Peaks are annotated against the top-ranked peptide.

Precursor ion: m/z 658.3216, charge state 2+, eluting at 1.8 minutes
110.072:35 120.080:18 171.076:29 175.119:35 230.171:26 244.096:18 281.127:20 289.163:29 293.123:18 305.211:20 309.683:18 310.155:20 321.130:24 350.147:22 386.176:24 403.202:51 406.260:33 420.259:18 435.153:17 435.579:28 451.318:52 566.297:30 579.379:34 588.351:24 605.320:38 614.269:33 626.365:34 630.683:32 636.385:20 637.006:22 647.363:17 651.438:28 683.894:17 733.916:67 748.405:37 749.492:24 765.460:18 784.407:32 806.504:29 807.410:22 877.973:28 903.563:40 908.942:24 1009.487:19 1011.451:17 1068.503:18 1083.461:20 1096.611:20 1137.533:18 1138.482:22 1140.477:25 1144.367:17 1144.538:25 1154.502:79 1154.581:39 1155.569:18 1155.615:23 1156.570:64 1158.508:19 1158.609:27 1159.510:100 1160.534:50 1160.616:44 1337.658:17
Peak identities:
403.202 y3
175.119 y1
406.260 b1
784.407 b4
566.297 b2
289.163 y2
386.176 y3-NH3
1009.487 b6-H2O
120.080 immonium F
Ranked matches:
1. [+304.2071]-TC[+57.0215]FAENNR, 80%
Observed mass: 1314.629 Da

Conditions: The sample comes from Homo sapiens. The sample: run type: fraction series; material: spinal cord tissue; extract: high-pH reversed-phase peptide fraction; fraction: 57. The enzyme used for digestion was trypsin. Acquired on Orbitrap Astral with HCD.